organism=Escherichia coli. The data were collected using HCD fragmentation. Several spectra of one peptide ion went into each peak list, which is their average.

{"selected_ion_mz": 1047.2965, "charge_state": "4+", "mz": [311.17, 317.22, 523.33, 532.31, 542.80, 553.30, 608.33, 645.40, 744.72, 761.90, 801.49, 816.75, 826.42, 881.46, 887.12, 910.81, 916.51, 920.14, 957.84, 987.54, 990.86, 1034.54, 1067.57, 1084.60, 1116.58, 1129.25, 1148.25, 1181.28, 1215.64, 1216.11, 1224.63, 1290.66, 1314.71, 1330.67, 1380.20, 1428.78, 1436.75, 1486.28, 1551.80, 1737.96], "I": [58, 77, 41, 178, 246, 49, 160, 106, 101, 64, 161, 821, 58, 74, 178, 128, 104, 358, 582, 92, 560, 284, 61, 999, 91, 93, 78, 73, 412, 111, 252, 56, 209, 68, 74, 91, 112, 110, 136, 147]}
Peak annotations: 317.22: y(3) +LGK, 532.31: y(5) +SQ, 645.40: y(6) +I, 801.49: y(8) +GV, 916.51: y(9) +D, 987.54: y(10) +A, 1084.60: y(11) +P, 542.80: y(11)^2+, 1215.64: y(12) +M, 608.33: y(12)^2+, 1314.71: y(13) +V, 761.90: b(12)^2+, 826.42: b(13)^2+ +E, 1116.58: b(18)^2+, 744.72: b(18)^3+, 1224.63: b(20)^2+ +TD, 816.75: b(20)^3+, 1330.67: b(22)^2+ +PN(+0.98), 1380.20: b(23)^2+ +V, 1436.75: b(24)^2+ +L, 1486.28: b(25)^2+ +V, 1551.80: b(26)^2+ +M, 1129.25: b(29)^3+ +PAD, 1148.25: b(30)^3+ +G, 1181.28: b(31)^3+ +V, 1290.66: b(34)^3+ +ISQ, 1067.57: y(11)-NH3, 1216.11: b(20)-NH3^2+, 553.30: internal PADGVI
Hits:
#1 TFNEFFVRPLRDEVRPIDTDPN(+0.98)VLVMPADGVISQLGK: 90%
Modifications: deamidation on N22; Formula: C188H297N49O57S; Cleavages seen: 16 of 36; Species: Escherichia coli